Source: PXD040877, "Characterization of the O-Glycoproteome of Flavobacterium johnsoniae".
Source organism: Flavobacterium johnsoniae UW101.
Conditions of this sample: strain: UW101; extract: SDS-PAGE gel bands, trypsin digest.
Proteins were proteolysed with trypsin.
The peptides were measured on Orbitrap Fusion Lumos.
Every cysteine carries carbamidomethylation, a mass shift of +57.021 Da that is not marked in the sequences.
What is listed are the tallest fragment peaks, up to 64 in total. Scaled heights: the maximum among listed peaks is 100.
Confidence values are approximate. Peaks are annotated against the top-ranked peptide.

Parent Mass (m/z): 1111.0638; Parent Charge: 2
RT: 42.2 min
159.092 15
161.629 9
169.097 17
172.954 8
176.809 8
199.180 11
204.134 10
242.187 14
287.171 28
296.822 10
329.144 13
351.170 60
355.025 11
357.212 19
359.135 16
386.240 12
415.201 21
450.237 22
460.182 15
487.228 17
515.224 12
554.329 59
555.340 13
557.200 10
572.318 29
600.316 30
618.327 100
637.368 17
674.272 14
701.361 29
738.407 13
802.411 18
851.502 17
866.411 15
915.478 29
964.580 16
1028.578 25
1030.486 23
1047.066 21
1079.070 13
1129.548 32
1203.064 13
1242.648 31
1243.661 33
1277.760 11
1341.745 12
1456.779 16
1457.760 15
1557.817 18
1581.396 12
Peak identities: [(204.13, "y_2 +GK"), (351.17, "y_3 +M(ox)"), (450.24, "y_4 +V"), (618.33, "y_6 +PA"), (866.41, "y_8 +TM(ox)"), (242.19, "b_2 +IK"), (357.21, "b_3 +D"), (600.32, "b_5 +GW"), (701.36, "b_6 +T"), (1030.49, "b_9 +DVD"), (1129.55, "b_10 +V"), (1242.65, "b_11 +I"), (1456.78, "b_13 +IT"), (802.41, "b_14^2+ +M(ox)"), (287.17, "y_3-CH4SO"), (386.24, "y_4-CH4SO"), (554.33, "y_6-CH4SO"), (1028.58, "y_10-CH4SO"), (1341.75, "y_13-CH4SO"), (1557.82, "y_15-CH4SO"), (572.32, "a_5"), (1079.07, "prec-CH4SO^2+"), (169.10, "internal PA"), (359.14, "internal DGW"), (415.20, "internal M(ox)PAV"), (460.18, "internal DGWT"), (487.23, "internal KDGW"), (159.09, "immonium W"), (1243.66, "b_11 iso1")]
Best match: IKDGWTDVDVIITM(ox)PAVM(ox)GK
Conf.: confident
Other candidates: none close
PTMs: oxidation on M14 and oxidation on M18
Formula: C98H161N23O31S2
Calculated monoisotopic mass: 2220.1170 Da
Explained intensity: 73%
Bond coverage: 13 of 19
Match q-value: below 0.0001
Protein match: Large ribosomal subunit protein uL1 (rplA, A5FIJ0)
Organism: Flavobacterium johnsoniae
Order not shown by the fragments: I1-K2, G4-W5, D7-D9, P15-A16, G19-K20